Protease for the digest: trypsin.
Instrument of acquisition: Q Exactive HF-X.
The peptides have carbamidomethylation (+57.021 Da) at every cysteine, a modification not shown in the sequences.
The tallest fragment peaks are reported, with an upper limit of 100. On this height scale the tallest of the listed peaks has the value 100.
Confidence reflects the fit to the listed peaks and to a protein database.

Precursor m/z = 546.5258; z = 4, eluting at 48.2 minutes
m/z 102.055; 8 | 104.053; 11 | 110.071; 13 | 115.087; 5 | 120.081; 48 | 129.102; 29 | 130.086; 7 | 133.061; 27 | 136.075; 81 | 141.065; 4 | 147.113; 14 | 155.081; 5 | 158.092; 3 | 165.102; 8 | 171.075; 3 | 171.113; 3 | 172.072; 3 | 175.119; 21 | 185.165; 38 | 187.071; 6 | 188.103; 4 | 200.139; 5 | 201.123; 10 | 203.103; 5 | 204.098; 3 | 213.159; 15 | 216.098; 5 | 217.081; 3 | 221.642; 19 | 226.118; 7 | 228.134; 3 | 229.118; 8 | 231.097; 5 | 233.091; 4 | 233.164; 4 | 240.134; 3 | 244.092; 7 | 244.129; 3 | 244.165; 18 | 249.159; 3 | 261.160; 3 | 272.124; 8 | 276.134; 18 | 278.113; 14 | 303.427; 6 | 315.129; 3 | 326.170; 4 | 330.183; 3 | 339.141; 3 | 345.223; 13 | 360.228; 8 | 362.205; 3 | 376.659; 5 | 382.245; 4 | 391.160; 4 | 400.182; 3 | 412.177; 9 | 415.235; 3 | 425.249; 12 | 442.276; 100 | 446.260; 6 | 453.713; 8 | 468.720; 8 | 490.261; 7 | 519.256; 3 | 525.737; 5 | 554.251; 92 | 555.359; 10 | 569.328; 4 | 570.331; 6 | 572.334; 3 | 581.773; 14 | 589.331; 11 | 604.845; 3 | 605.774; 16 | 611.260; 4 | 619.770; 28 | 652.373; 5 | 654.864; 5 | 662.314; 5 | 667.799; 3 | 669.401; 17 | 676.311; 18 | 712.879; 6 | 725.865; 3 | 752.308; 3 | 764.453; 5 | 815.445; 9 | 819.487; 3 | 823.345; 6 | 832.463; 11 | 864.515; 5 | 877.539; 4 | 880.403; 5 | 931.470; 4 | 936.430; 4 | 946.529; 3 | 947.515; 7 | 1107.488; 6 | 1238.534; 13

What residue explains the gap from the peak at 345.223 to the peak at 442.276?
The observed gap, 97.053, agrees with the residue mass of proline (P), 97.053.

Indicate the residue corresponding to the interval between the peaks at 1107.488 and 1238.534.
A gap of 131.046 fits methionine (M), residue mass 131.040.

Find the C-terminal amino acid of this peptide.
Arginine, symbol R.

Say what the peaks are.
442.276 = y4 | 554.251 = b10++ | 136.075 = immonium Y | 120.081 = immonium F | 619.770 = b11++ | 175.119 = y1 | 221.642 = y4++ | 676.311 = b12++ | 669.401 = y6 | 278.113 = internal YN | 1238.534 = b11 | 345.223 = y3 | 110.071 = immonium H | 425.249 = y4-NH3 | 104.053 = immonium M | 832.463 = y7 | 555.359 = y5 | 815.445 = y7-NH3 | 412.177 = b7++ | 468.720 = b8++ | 102.055 = immonium E | 1107.488 = b10 | 823.345 = b7 | 200.139 = internal IN-CO | 155.081 = internal PG | 525.737 = b9++ | 652.373 = y6-NH3 | 376.659 = b6++ | 936.430 = b8 | 611.260 = b11-NH3++ | 228.134 = internal IN | 171.113 = internal GL | 752.308 = b6 | 667.799 = b12-NH3++ | 172.072 = internal NG | 339.141 = b3 | 158.092 = y1-NH3

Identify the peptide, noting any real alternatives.
NSHEFHAINGMIYNLPGLR
Assignment confidence: 0.99

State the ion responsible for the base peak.
Peak at m/z 442.276, assigned y4: the last 4 residues (PGLR), charge 1+.

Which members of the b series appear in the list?
b3, b6, b7, b8, b9, b10, b11 and b12.